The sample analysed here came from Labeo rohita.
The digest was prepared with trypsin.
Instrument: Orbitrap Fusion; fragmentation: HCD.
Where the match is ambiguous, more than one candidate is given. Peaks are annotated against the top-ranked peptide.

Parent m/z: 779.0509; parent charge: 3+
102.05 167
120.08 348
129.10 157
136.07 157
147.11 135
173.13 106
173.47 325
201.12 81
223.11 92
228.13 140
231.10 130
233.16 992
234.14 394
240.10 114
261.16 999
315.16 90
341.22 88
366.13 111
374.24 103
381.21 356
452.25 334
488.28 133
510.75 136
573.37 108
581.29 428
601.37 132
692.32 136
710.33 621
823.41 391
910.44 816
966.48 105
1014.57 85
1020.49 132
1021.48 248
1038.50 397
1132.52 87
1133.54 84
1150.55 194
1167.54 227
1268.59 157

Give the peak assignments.
147.11: y1, 234.14: y2, 381.21: y3, 452.25: y4, 581.29: y5, 710.33: y6, 823.41: y7, 910.44: y8, 1038.50: y9, 1167.54: y10, 1268.59: y11, 261.16: b2, 374.24: b3, 488.28: b5, 601.37: b6, 966.48: b9, 129.10: y1-H2O, 692.32: y6-H2O, 1020.49: y9-H2O, 1021.48: y9-NH3, 510.75: y9-H2O++, 233.16: a2, 573.37: a6, 173.13: int(LS-CO), 201.12: int(LS), 228.13: int(IGG), 231.10: int(TE), 315.16: int(GGLS), 341.22: int(IGGL), 366.13: int(SYD), 102.05: Imm-E, 120.08: Imm-F, 136.07: Imm-Y

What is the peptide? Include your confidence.
* LFIGGLSYDTTEQSLEEAFSK (99%)

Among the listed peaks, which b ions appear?
b2, b3, b5, b6 and b9.

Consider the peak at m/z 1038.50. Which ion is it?
The ion observed at m/z 1038.50 is y9. It represents the last 9 residues (QSLEEAFSK), charge 1+.

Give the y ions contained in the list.
y1, y2, y3, y4, y5, y6, y7, y8, y9, y10 and y11.

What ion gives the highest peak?
m/z 261.16 = b2; the first 2 residues (LF), charge 1+.